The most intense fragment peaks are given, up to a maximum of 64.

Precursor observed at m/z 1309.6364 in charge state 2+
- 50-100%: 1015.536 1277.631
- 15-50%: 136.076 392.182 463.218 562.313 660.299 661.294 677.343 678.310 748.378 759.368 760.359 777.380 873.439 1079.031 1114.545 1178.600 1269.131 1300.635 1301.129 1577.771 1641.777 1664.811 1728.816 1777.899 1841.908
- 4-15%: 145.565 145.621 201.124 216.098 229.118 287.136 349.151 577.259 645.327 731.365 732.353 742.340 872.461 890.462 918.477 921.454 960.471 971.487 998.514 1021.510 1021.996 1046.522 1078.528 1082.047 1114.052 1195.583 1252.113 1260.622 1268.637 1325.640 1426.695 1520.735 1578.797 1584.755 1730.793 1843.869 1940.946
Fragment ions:
- 1277.631: precursor-CH4SO++
- 1015.536: y9
- 759.368: b7-H2O
- 1728.816: y16
- 1301.129: precursor-NH3++
- 678.310: b6
- 392.182: b3
- 660.299: b6-H2O
- 748.378: y6
- 562.313: y4
- 1841.908: y17
- 760.359: b7-NH3
- 1641.777: y15
- 1178.600: y10
- 136.076: Imm-Y
- 1664.811: y16-CH4SO
- 661.294: b6-NH3
- 873.439: b8-NH3
- 1300.635: precursor-H2O++
- 1114.545: y21++ isotope
- 463.218: b4
- 1777.899: y17-CH4SO
- 777.380: b7
- 1079.031: y20++ isotope
- 1577.771: y15-CH4SO
- 677.343: y5
- 1584.755: y14
- 890.462: b8
- 1021.510: y19++
- 229.118: b2
- 1114.052: y21++
- 1195.583: y22++
- 1426.695: y12
- 1078.528: y20++
- 731.365: y6-NH3
- 1082.047: y21-CH4SO++
- 921.454: y17++
- 1252.113: y23++
- 872.461: b8-H2O
- 1325.640: y11
- 577.259: b5
- 918.477: y8
- 349.151: internal YAN
- 960.471: b9-NH3
- 1940.946: y18
- 216.098: internal NT
- 201.124: a2
- 287.136: internal ANT
- 1046.522: y20-CH4SO++
- 998.514: y9-NH3
Call: DLYANTVLSGGTTM[Oxidation]YPGIADRMQK
Conf.: 0.50
Other candidates: DLYANTVLSGGTTM[Oxidation]YPGLADRMQK - 0.50
Measured neutral mass: 2617.258 Da

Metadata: The sample originates from Mus musculus. Conditions of this sample: strain: C57BL/10J; extract: SDS lysate, MED FASP LysC and trypsin digest. Peptides were produced with trypsin as the protease. Which instrument and fragmentation? Q Exactive HF and HCD.